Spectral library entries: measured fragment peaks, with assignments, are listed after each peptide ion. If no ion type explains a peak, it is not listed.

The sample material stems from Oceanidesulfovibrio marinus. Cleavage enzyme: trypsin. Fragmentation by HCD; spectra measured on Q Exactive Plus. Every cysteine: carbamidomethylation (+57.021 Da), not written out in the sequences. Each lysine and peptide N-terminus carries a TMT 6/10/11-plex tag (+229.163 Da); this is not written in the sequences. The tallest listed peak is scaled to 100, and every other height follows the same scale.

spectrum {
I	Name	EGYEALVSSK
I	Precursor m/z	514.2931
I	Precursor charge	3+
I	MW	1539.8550
<mz>102.055</mz><i>15</i> "imm E"
<mz>136.076</mz><i>11</i> "imm Y"
<mz>157.133</mz><i>7</i> "int AL-CO"
<mz>159.112</mz><i>2</i> "int VS-CO"
<mz>173.092</mz><i>4</i> "int EA-CO"
<mz>183.076</mz><i>2</i> "int EA-H2O"
<mz>185.128</mz><i>8</i> "int AL"
<mz>185.165</mz><i>9</i> "int LV-CO"
<mz>187.107</mz><i>4</i> "int VS"
<mz>201.087</mz><i>19</i> "int EA"
<mz>213.159</mz><i>4</i> "int LV"
<mz>230.170</mz><i>21</i> "tag ion"
<mz>314.170</mz><i>3</i> "int EAL"
<mz>376.275</mz><i>22</i> "y1"
<mz>463.307</mz><i>31</i> "y2"
<mz>550.339</mz><i>100</i> "y3"
<mz>561.286</mz><i>13</i> "b3-H2O"
<mz>579.297</mz><i>18</i> "b3"
<mz>649.407</mz><i>44</i> "y4"
<mz>690.329</mz><i>9</i> "b4-H2O"
<mz>708.340</mz><i>7</i> "b4"
<mz>761.366</mz><i>14</i> "b5-H2O"
<mz>762.492</mz><i>13</i> "y5"
<mz>779.376</mz><i>11</i> "b5"
<mz>833.529</mz><i>2</i> "y6"
<mz>874.448</mz><i>5</i> "b6-H2O"
<mz>892.459</mz><i>5</i> "b6"
}
Match confidence: 0.99

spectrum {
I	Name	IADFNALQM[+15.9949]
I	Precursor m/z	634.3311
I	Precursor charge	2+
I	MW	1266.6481
<mz>101.071</mz><i>19</i> "imm Q"
<mz>102.055</mz><i>12</i> "y1-CH4SO"
<mz>120.081</mz><i>30</i> "imm F"
<mz>166.053</mz><i>76</i> "y1"
<mz>230.170</mz><i>37</i> "tag ion"
<mz>276.101</mz><i>80</i> "y2-H2O"
<mz>277.085</mz><i>83</i> "y2-NH3"
<mz>294.111</mz><i>36</i> "y2"
<mz>315.258</mz><i>7</i> "a1"
<mz>343.253</mz><i>18</i> "b1"
<mz>407.196</mz><i>6</i> "y3"
<mz>414.290</mz><i>13</i> "b2"
<mz>529.317</mz><i>62</i> "b3"
<mz>676.386</mz><i>26</i> "b4"
<mz>762.433</mz><i>7</i> "a5"
<mz>790.429</mz><i>69</i> "b5"
<mz>833.470</mz><i>24</i> "a6"
<mz>861.466</mz><i>100</i> "b6"
<mz>946.553</mz><i>10</i> "a7"
<mz>974.550</mz><i>31</i> "b7"
<mz>1102.606</mz><i>7</i> "b8"
}
Match confidence: 0.99

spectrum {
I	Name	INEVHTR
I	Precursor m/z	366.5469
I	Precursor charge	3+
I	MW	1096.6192
<mz>102.055</mz><i>47</i> "imm E"
<mz>110.072</mz><i>71</i> "imm H"
<mz>112.087</mz><i>7</i> "imm R-NH3"
<mz>157.108</mz><i>4</i> "y1-H2O"
<mz>158.092</mz><i>16</i> "y1-NH3"
<mz>175.119</mz><i>61</i> "y1"
<mz>198.111</mz><i>17</i> "y3-H2O++"
<mz>207.116</mz><i>51</i> "y3++"
<mz>230.170</mz><i>37</i> "tag ion"
<mz>237.135</mz><i>5</i> "int VH"
<mz>239.114</mz><i>8</i> "int HT"
<mz>247.645</mz><i>5</i> "y4-H2O++"
<mz>256.650</mz><i>12</i> "y4++"
<mz>259.140</mz><i>5</i> "y2-NH3"
<mz>276.166</mz><i>45</i> "y2"
<mz>312.167</mz><i>4</i> "y5-H2O++"
<mz>315.259</mz><i>7</i> "a1"
<mz>343.254</mz><i>27</i> "b1"
<mz>360.542</mz><i>6</i> "precursor-H2O+++"
<mz>360.872</mz><i>9</i> "precursor-NH3+++"
<mz>378.189</mz><i>4</i> "y6++"
<mz>395.214</mz><i>9</i> "y3-H2O"
<mz>396.197</mz><i>8</i> "y3-NH3"
<mz>413.225</mz><i>100</i> "y3"
<mz>457.296</mz><i>64</i> "b2"
<mz>512.293</mz><i>11</i> "y4"
<mz>558.345</mz><i>30</i> "a3"
<mz>586.339</mz><i>76</i> "b3"
<mz>657.411</mz><i>4</i> "a4"
<mz>685.406</mz><i>9</i> "b4"
<mz>755.381</mz><i>3</i> "y6"
}
Match confidence: 0.99

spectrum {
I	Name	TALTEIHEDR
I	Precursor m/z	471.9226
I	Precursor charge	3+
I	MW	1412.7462
<mz>102.055</mz><i>3</i> "imm E"
<mz>110.071</mz><i>11</i> "imm H"
<mz>112.087</mz><i>7</i> "imm R-NH3"
<mz>157.108</mz><i>2</i> "y1-H2O"
<mz>158.092</mz><i>8</i> "y1-NH3"
<mz>175.119</mz><i>100</i> "y1"
<mz>230.170</mz><i>18</i> "tag ion"
<mz>273.119</mz><i>7</i> "y2-NH3"
<mz>278.627</mz><i>10</i> "y4++"
<mz>290.145</mz><i>5</i> "y2"
<mz>331.217</mz><i>1</i> "b1"
<mz>335.168</mz><i>3</i> "y5++"
<mz>402.254</mz><i>5</i> "b2"
<mz>419.187</mz><i>6</i> "y3"
<mz>515.337</mz><i>5</i> "b3"
<mz>556.246</mz><i>8</i> "y4"
<mz>598.374</mz><i>2</i> "b4-H2O"
<mz>616.387</mz><i>2</i> "b4"
<mz>669.331</mz><i>2</i> "y5"
<mz>717.434</mz><i>1</i> "a5"
<mz>727.418</mz><i>1</i> "b5-H2O"
<mz>745.427</mz><i>6</i> "b5"
<mz>798.372</mz><i>1</i> "y6"
}
Match confidence: 0.99